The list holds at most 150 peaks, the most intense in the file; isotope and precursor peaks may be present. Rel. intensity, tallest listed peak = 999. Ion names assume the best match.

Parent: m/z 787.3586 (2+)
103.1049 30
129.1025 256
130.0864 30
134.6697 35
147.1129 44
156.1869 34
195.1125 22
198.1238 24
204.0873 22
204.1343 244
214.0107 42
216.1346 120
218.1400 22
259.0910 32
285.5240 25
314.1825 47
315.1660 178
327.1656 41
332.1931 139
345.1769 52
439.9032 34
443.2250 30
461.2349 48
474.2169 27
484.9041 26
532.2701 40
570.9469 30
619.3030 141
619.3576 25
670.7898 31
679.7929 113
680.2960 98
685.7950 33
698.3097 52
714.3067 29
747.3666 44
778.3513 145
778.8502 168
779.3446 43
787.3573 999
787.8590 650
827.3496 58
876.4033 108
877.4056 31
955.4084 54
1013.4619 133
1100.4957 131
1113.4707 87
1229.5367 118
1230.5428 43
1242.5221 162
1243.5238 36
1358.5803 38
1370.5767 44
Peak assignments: y1 = 147.1129; y2 = 204.1343; y3 = 332.1931; y4 = 461.2349; y5 = 532.2701; y6 = 619.3030; y7 = 747.3666; y8 = 876.4033; y9 = 1013.4619; y10 = 1100.4957; y11 = 1229.5367; y12 = 1358.5803; y12++ = 679.7929; b2 = 216.1346; b3 = 345.1769; b4 = 474.2169; b6 = 698.3097; b7 = 827.3496; b8 = 955.4084; b10 = 1113.4707; b11 = 1242.5221; b12 = 1370.5767; b12++ = 685.7950; b13++ = 714.3067; y1-H2O = 129.1025; y1-NH3 = 130.0864; y3-H2O = 314.1825; y3-NH3 = 315.1660; y4-H2O = 443.2250; y12-H2O++ = 670.7898; b2-H2O = 198.1238; b3-H2O = 327.1656; parent-H2O++ = 778.3513; parent-NH3++ = 778.8502; parent++ = 787.3573; int. EE = 259.0910; y12++ 13C = 680.2960; parent-NH3++ 13C = 779.3446; parent++ 13C = 787.8590; y8 13C = 877.4056; y11 13C = 1230.5428; b11 13C = 1243.5238
Best match: SKEESHEQSAEQGK
Confidence in the match: secure, 99%
Other candidates: none
Molecular formula: C62H100N20O28; Theoretical neutral mass: 1572.7016 Da; Mass error: +0.7 ppm; Explained intensity: 93%; Bonds covered: 12 of 13; Observed mass: 1572.703 Da; Order not shown by the fragments: S1-K2

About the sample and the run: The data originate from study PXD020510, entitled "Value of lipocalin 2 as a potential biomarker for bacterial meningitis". This sample is of Homo sapiens origin. Peptides were produced with trypsin as the protease. The mass spectrometer used for acquisition was Q Exactive HF.